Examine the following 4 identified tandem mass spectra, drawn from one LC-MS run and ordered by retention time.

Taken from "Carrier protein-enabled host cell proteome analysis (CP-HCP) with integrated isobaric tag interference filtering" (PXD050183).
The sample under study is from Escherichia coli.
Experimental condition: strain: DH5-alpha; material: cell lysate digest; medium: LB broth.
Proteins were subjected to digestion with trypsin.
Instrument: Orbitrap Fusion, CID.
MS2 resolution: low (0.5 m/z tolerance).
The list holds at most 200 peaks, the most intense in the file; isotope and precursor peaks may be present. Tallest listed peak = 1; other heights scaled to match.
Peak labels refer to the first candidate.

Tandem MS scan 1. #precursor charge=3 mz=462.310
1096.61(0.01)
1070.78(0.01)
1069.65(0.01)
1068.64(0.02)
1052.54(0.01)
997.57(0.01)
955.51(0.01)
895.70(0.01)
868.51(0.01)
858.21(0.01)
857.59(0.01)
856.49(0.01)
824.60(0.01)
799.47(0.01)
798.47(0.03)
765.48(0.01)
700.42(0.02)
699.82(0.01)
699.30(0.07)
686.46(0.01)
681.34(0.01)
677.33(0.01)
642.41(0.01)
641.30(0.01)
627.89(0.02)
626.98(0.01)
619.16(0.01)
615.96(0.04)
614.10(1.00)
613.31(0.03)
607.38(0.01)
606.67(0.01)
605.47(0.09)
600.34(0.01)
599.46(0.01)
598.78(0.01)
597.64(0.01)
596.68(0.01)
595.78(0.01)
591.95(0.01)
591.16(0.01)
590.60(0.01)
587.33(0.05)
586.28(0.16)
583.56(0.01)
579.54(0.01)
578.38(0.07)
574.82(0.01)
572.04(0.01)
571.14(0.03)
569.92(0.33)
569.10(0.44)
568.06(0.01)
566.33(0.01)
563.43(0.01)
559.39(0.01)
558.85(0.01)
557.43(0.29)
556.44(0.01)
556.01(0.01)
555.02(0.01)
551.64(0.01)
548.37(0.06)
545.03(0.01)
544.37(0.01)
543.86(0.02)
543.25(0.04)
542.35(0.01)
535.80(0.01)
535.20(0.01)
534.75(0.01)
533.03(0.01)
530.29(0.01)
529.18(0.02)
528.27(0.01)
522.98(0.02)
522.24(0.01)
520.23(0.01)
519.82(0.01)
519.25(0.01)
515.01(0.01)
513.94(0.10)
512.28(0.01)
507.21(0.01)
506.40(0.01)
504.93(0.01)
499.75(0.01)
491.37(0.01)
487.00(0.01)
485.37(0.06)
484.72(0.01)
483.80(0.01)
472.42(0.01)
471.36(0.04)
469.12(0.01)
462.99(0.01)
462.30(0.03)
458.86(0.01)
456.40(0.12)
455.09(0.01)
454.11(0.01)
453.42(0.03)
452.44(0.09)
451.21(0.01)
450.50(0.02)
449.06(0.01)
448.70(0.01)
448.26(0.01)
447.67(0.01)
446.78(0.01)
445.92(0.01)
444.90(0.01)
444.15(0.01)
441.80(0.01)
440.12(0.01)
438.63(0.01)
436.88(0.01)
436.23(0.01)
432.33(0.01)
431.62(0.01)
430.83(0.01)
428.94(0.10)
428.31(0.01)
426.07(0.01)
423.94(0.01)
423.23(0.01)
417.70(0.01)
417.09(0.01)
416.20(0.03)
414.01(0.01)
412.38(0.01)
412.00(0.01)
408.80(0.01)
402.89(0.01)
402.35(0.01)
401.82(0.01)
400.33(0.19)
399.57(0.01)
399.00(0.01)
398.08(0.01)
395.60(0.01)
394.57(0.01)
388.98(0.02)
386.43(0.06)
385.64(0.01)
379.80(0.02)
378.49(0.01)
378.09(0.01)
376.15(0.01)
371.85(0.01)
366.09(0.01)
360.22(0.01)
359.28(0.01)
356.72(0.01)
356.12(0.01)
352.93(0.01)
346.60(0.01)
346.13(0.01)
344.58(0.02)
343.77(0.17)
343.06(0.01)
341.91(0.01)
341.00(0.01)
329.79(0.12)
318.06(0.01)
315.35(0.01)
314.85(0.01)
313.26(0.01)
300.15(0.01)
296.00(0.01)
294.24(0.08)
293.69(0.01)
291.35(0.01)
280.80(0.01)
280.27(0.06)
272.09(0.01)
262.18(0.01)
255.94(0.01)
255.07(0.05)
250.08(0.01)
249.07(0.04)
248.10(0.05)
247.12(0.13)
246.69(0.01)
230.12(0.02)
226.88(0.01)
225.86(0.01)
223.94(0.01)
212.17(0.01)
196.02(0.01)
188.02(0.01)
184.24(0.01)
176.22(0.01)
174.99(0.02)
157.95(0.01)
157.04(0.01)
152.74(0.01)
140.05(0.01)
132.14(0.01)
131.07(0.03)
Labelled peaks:
557.43,b7^2
343.77,b2^2
586.28,y6
456.40,p-H2O^3
513.94,b6^2
428.94,b4^2
699.30,y7
485.37,b5^2
548.37,b7-H2O^2
255.07,y2-NH3
798.47,y8
416.20,y4
174.99,y1
529.18,y5
799.47,y8+i
417.09,y4+i
530.29,y5+i
ID: [+229.1629]-K[+229.1629]VIGIGSPR
ID confidence: 0.99

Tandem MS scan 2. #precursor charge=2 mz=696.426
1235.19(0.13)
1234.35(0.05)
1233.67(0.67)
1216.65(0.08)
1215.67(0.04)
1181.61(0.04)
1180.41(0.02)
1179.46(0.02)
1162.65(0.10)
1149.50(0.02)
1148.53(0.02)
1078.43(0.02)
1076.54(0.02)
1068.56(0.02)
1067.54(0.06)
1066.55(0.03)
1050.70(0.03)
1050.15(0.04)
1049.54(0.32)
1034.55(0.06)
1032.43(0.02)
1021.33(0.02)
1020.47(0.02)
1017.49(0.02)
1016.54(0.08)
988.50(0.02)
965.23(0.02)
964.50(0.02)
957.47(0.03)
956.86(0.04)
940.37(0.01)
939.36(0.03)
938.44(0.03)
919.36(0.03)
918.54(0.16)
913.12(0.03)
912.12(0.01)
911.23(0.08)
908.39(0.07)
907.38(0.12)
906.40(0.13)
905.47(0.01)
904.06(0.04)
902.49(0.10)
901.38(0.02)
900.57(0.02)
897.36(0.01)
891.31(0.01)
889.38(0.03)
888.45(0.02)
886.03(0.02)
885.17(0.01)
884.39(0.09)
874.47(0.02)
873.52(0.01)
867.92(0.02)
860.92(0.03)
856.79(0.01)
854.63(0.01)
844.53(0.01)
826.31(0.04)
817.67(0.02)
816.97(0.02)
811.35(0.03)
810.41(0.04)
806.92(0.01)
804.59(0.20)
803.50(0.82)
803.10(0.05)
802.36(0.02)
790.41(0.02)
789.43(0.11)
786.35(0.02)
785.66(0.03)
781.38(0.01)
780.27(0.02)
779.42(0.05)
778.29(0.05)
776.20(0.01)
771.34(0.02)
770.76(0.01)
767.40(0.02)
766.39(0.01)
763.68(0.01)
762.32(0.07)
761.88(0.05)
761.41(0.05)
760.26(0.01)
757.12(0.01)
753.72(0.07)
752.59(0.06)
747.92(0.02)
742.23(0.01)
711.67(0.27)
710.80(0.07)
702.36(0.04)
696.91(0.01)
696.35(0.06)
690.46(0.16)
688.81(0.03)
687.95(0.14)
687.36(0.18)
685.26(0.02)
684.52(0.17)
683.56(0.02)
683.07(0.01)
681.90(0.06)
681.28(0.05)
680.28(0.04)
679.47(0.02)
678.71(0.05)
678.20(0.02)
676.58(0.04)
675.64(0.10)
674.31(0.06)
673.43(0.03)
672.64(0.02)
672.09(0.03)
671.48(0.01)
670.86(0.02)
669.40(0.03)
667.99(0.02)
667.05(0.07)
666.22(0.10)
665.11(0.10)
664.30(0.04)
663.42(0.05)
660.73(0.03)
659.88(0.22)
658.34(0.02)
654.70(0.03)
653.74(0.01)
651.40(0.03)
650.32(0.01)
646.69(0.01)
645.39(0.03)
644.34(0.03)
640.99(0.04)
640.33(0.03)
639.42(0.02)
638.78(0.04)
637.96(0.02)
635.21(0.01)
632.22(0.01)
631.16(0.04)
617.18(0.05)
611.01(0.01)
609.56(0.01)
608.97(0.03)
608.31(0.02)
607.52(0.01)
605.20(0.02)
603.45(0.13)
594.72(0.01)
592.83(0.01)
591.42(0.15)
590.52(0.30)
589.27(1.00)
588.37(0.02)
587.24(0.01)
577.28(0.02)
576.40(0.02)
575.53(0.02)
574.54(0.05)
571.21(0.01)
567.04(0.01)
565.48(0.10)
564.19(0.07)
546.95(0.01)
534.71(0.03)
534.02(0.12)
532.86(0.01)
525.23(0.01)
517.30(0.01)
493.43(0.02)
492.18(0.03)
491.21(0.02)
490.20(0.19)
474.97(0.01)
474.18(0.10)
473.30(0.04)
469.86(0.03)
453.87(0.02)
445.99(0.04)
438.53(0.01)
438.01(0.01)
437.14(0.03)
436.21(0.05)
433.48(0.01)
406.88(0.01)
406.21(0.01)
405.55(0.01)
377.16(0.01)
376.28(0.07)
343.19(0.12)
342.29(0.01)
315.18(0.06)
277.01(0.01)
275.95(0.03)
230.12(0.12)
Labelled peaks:
589.27,b3
803.50,y5
1049.54,y7
804.59,y5+i
490.20,y2
687.36,p-H2O^2
690.46,y4
918.54,y6
603.45,y3
343.19,b1
789.43,b5
474.18,b2
902.49,b6
884.39,b6-H2O
1016.54,b7
376.28,y1
315.18,a1
702.36,b4
473.30,y2-NH3
919.36,y6+i
673.43,y4-NH3
900.57,y6-H2O
1017.49,b7+i
790.41,b5+i
491.21,y2+i
901.38,y6-H2O+i
377.16,y1+i
ID: [+229.1629]-LMDLSINK[+229.1629]
ID confidence: 0.99

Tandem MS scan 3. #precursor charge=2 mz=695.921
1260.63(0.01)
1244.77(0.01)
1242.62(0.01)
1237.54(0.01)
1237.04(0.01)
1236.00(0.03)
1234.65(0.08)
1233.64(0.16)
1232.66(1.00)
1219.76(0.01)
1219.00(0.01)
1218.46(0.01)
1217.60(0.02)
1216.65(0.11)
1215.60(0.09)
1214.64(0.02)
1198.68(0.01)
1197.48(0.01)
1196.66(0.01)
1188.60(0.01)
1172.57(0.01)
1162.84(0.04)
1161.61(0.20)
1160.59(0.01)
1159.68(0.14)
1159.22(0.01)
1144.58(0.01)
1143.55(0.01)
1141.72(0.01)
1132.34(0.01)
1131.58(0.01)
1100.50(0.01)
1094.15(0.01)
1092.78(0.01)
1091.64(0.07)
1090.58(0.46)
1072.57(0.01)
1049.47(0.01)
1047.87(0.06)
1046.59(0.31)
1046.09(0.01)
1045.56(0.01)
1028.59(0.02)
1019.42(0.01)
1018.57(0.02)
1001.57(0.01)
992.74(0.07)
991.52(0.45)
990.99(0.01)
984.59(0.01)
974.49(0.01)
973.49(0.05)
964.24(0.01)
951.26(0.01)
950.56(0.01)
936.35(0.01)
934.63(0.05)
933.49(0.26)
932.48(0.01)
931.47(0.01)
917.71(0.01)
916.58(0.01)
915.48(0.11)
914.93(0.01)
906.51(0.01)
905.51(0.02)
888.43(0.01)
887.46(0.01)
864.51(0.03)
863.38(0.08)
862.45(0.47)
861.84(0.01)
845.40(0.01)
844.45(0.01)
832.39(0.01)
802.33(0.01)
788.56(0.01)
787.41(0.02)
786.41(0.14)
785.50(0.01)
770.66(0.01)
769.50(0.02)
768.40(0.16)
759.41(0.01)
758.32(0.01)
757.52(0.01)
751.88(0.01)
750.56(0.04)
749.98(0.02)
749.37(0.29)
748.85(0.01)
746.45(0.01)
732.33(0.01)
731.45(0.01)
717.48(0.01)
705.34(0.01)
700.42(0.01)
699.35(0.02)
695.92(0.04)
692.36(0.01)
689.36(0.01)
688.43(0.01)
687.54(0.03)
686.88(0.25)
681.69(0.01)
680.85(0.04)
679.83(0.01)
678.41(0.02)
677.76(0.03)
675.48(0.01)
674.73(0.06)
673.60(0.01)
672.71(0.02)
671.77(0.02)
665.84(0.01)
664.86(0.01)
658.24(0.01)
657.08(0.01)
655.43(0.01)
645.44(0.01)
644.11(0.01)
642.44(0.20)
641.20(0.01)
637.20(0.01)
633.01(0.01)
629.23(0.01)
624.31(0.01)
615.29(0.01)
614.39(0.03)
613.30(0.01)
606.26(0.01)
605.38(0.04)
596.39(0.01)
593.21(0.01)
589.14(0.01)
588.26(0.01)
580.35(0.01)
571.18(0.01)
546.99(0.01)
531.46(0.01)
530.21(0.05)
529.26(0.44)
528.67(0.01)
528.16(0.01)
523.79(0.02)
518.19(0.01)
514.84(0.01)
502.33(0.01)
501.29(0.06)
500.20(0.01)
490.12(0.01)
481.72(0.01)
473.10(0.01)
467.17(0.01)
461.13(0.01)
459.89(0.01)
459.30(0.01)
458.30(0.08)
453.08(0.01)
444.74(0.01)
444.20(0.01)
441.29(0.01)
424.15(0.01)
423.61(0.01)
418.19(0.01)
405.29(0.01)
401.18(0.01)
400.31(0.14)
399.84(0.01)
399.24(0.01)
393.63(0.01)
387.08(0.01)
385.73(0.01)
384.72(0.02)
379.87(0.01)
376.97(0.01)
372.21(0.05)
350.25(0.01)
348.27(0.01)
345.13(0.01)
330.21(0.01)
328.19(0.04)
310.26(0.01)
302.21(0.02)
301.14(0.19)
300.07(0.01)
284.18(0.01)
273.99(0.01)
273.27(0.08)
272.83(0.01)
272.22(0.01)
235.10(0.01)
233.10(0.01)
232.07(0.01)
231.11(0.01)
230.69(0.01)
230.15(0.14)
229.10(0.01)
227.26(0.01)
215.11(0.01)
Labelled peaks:
862.45,y8
1090.58,y10
991.52,y9
529.26,b3
1046.59,b8
749.37,y7
933.49,b7
686.88,p-H2O^2
642.44,b4
301.14,b1
768.40,b6-H2O
786.41,b6
400.31,b2
1159.68,b9
1216.65,b10
915.48,b7-H2O
458.30,y4
273.27,a1
863.38,y8+i
1091.64,y10+i
501.29,a3
934.63,b7+i
530.21,b3+i
372.21,a2
973.49,y9-H2O
328.19,y3-NH3
605.38,y5
614.39,a4
769.50,b6-H2O+i
905.51,a7
1217.60,b10+i
787.41,b6+i
916.58,b7-H2O+i
1160.59,b9+i
401.18,b2+i
974.49,y9-H2O+i
606.26,y5+i
459.30,y4+i
ID: [+229.1629]-AVEIGSFLLGR
ID confidence: 0.99

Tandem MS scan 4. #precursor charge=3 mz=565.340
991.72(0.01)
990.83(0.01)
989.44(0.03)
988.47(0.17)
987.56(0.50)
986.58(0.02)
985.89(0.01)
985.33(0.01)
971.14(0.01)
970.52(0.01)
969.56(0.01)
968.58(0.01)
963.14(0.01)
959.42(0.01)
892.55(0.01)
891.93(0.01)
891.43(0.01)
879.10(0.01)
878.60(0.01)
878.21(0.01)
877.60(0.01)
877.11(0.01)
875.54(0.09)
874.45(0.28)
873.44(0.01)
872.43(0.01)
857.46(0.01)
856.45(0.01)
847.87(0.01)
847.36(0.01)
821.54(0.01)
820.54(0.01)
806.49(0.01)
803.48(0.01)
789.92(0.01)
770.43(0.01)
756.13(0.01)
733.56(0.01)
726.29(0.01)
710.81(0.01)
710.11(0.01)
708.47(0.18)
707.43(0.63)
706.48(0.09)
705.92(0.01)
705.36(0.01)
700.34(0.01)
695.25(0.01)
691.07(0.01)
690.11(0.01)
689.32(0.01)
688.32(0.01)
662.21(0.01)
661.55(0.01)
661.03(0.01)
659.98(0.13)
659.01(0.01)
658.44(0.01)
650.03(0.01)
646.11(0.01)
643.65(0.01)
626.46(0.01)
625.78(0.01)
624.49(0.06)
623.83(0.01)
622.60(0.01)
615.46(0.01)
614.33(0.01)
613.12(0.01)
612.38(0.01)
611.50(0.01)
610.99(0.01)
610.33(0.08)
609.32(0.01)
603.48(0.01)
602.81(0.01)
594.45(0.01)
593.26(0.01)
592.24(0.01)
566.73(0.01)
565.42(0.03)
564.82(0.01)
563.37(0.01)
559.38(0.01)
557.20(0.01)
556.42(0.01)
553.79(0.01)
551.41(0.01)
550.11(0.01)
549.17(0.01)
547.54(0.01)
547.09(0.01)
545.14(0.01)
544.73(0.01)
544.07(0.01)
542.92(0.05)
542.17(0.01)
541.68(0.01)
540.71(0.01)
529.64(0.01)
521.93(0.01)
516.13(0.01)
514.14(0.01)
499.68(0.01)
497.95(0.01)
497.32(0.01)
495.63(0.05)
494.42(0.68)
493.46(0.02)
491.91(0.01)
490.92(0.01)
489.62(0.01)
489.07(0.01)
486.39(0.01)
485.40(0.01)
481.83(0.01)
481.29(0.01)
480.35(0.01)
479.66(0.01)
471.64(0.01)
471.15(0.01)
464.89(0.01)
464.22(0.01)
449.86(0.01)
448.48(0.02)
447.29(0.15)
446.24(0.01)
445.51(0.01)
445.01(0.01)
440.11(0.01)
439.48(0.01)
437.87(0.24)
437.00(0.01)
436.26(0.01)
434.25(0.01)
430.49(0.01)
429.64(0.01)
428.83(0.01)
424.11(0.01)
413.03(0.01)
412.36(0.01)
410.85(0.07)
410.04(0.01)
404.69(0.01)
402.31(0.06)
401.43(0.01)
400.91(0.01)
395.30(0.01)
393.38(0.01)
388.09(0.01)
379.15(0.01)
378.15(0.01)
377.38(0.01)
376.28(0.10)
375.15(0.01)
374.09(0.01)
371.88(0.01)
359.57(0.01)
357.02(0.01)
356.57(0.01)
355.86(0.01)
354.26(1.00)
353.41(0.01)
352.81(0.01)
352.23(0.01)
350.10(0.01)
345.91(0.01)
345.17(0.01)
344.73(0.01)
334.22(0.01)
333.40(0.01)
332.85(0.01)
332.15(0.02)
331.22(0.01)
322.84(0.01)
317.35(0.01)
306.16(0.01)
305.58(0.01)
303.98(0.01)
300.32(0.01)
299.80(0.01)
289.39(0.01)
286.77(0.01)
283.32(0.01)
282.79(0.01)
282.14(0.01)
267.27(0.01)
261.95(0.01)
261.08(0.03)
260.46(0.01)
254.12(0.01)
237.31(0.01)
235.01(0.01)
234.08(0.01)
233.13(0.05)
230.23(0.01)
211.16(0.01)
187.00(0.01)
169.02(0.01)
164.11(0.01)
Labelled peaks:
354.26,y4^2
494.42,b7^2
707.43,y4
987.56,b7
874.45,b6
437.87,b6^2
708.47,y4+i
988.47,b7+i
447.29,y2
659.98,b10^2
376.28,y1
706.48,b4
875.54,b6+i
610.33,y3
410.85,y5^2
624.49,b9^2
448.48,y2+i
377.38,y1+i
ID: [+229.1629]-SFELPALPYAK[+229.1629]
ID confidence: 0.99